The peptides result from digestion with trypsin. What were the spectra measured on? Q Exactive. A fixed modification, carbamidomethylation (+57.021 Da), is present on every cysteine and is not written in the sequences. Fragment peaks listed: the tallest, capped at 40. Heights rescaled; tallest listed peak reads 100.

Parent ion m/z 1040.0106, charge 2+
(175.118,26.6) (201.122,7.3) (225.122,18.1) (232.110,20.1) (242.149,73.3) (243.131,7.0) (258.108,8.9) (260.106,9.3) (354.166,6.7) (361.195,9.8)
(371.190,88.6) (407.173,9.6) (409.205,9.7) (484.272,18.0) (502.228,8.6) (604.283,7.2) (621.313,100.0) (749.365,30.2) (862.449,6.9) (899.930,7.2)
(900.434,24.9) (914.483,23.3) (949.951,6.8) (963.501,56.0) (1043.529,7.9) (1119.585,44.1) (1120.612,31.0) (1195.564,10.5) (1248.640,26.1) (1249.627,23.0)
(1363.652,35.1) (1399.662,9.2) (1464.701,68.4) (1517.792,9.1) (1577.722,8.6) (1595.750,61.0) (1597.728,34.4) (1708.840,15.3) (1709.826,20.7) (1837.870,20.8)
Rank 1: LQEIMTDEGVTLQPYWR (99%)
Mass error: -3.7 ppm; Precursor neutral mass: 2078.007 Da
Fragment ions:
y4 621.313
b3 371.190
b2 242.149
y12 1464.701
y13 1595.750
y7 963.501
y9 1119.585
y11 1363.652
y5 749.365
y1 175.118
y10 1248.640
y15 1837.870
b2-NH3 225.122
b4 484.272
y14 1708.840
y2 361.195
int QE 258.108
int QEIM 502.228
y13-H2O 1577.722
int VT 201.122
y4-NH3 604.283
int EI 243.131
y6 862.449
b3-NH3 354.166